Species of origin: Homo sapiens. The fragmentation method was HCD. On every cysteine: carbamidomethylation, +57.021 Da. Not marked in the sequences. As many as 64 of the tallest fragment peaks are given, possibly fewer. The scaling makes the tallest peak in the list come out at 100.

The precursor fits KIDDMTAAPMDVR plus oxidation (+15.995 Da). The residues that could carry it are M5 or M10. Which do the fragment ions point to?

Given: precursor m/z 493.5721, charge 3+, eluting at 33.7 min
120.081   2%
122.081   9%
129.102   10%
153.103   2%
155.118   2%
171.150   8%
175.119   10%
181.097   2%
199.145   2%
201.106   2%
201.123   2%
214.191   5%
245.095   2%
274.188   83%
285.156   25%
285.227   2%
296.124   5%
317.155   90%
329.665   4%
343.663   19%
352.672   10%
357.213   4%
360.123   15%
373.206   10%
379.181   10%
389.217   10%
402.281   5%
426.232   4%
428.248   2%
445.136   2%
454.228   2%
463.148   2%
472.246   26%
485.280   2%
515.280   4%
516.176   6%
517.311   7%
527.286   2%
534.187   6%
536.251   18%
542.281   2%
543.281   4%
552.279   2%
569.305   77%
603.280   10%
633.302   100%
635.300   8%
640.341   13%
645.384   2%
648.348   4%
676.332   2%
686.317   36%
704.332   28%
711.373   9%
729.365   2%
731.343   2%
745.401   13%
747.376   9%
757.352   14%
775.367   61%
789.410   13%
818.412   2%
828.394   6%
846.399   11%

The ions y5++ at 317.155, y5 at 633.302 and b7 at 775.367 fit M10 and not M5. The residue carrying it is M10: KIDDMTAAPM[Oxidation]DVR.

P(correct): 99%
Peak identities: 633.30 -> y5; 317.16 -> y5++; 274.19 -> y2; 569.31 -> y5-CH4SO; 775.37 -> b7; 686.32 -> b6-H2O; 704.33 -> b6; 472.25 -> b4; 285.16 -> y5-CH4SO++; 343.66 -> b6-H2O++; 536.25 -> y4; 360.12 -> int(PM[Oxidation]D); 757.35 -> b7-H2O; 640.34 -> y6-CH4SO; 846.40 -> b8; 389.22 -> y3; 352.67 -> b6++; 379.18 -> b7-H2O++; 175.12 -> y1; 603.28 -> b5; 747.38 -> a7; 828.39 -> b8-H2O; 214.19 -> a2; 357.21 -> b3; 454.23 -> b4-H2O; 818.41 -> a8; 463.15 -> int(DDMT); 245.10 -> int(PM[Oxidation]); 676.33 -> a6